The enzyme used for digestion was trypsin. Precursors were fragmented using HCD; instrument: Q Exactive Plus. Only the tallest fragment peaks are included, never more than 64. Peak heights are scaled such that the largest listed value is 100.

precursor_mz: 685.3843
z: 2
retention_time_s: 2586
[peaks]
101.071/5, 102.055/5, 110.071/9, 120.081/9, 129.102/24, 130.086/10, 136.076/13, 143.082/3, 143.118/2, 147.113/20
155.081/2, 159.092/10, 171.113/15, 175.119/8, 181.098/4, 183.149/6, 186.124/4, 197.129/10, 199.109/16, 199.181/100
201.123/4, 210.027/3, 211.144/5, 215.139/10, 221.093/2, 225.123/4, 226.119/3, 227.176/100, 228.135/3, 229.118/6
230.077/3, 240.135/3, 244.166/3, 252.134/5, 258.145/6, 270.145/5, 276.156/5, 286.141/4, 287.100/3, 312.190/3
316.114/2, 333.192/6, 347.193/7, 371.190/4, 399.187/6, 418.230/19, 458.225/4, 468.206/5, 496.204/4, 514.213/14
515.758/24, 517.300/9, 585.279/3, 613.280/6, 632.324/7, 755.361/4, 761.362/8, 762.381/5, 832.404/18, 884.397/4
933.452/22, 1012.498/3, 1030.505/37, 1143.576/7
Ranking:
- IILPTAEDVAAEK - very high
Formula: C61H104N14O21
Calculated monoisotopic mass: 1368.7500 Da
Precursor mass error: +2.9 ppm
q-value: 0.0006
Ions assigned:
| m/z | ion |
|---|---|
| 147.113 | y1 |
| 276.156 | y2 |
| 347.193 | y3 |
| 418.230 | y4 |
| 517.300 | y5 |
| 632.324 | y6 |
| 761.362 | y7 |
| 832.404 | y8 |
| 933.452 | y9 |
| 1030.505 | y10 |
| 515.758 | y10++ |
| 227.176 | b2 |
| 129.102 | y1-H2O |
| 130.086 | y1-NH3 |
| 258.145 | y2-H2O |
| 458.225 | y9-H2O++ |
| 1012.498 | y10-H2O |
| 199.181 | a2 |
| 143.082 | internal-AA |
| 143.118 | internal-VA-CO |
| 171.113 | internal-VA |
| 181.098 | internal-PT-H2O |
| 183.149 | internal-LP-CO |
| 199.109 | internal-PT |
| 211.144 | internal-LP |
| 252.134 | internal-PTA-H2O |
| 270.145 | internal-PTA |
| 286.141 | internal-DVA |
| 312.190 | internal-LPT |
| 316.114 | internal-AED |
| 371.190 | internal-VAAE |
| 399.187 | internal-PTAE |
| 514.213 | internal-PTAED |
| 613.280 | internal-PTAEDV |
| 102.055 | imm(E) |